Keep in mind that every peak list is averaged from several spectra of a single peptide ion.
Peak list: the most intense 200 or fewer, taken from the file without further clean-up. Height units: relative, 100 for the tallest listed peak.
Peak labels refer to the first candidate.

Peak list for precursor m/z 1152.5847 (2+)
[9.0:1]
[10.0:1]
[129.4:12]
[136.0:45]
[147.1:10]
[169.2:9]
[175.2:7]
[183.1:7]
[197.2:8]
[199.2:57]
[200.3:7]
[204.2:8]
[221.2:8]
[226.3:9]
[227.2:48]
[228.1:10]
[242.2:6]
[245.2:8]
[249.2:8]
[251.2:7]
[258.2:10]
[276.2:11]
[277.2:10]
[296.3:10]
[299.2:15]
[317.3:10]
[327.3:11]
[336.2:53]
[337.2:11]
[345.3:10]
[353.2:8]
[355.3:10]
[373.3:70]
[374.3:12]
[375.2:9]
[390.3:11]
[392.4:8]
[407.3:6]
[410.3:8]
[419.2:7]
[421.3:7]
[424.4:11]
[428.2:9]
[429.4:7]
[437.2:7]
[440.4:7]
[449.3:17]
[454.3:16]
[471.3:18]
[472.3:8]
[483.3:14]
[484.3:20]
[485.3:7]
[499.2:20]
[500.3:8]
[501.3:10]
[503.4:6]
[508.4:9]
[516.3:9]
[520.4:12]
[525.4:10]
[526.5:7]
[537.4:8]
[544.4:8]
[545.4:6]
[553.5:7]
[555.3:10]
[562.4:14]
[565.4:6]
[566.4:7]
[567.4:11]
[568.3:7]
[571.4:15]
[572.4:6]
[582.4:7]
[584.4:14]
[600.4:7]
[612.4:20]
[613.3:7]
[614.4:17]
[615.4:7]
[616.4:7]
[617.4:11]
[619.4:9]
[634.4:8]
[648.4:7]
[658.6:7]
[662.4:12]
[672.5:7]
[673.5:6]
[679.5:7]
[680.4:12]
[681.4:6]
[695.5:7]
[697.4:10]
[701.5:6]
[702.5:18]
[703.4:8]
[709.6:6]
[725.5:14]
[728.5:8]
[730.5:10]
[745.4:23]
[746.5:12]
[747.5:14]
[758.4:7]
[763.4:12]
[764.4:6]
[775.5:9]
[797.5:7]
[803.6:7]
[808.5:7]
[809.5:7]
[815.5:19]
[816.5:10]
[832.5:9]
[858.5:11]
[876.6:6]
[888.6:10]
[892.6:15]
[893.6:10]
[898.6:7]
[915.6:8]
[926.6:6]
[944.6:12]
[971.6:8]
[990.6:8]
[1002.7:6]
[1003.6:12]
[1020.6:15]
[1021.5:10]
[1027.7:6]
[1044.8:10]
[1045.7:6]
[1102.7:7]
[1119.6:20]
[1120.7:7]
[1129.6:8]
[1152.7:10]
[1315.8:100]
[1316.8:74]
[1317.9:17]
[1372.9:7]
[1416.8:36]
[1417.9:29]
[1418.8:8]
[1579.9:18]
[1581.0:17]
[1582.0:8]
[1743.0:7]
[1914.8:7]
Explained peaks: y1+ +K at 147.1, y2+ +E at 276.2, y3+ +P at 373.3, y4+ +Q at 501.3, y5+ +L at 614.4, y6+ +M at 745.4, y7+ +F at 892.6, y8+ +Q at 1020.6, y9+ +V at 1119.6, y11+ +PV at 1315.8, y11++ at 658.6, y12+ +T at 1416.8, y13+ +Y at 1579.9, y14+ +Y at 1743.0, b2+ +II at 227.2, b3+ +Y at 390.3, b5+ +GD at 562.4, b6+ +Y at 725.5, y2-H2O+ at 258.2, y3-H2O+ at 355.3, y4-H2O+ at 483.3, y4-NH3+ at 484.3, b5-H2O+ at 544.4, b8-H2O+ at 971.6, a2+ at 199.2, a4+ at 419.2, a6+ at 697.4, imm. Y at 136.0, y3+ isotope at 374.3, y4-NH3+ isotope at 485.3, y5+ isotope at 615.4, y6+ isotope at 746.5, y7+ isotope at 893.6, y8+ isotope at 1021.5, y9+ isotope at 1120.7, y11+ isotope at 1316.8, y12+ isotope at 1417.9, y13+ isotope at 1581.0
Sequences that fit:
#1 IIYGDYYTPVVQFMLQPEK (confidence 99%)
PTMs: none
Formula: C110H162N22O30S
Explained intensity: 44%
Bond coverage: 15 of 18

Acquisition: The sample originates from Zea mays. Fragmentation used: HCD. Fragment m/z values are accurate only to about 0.5.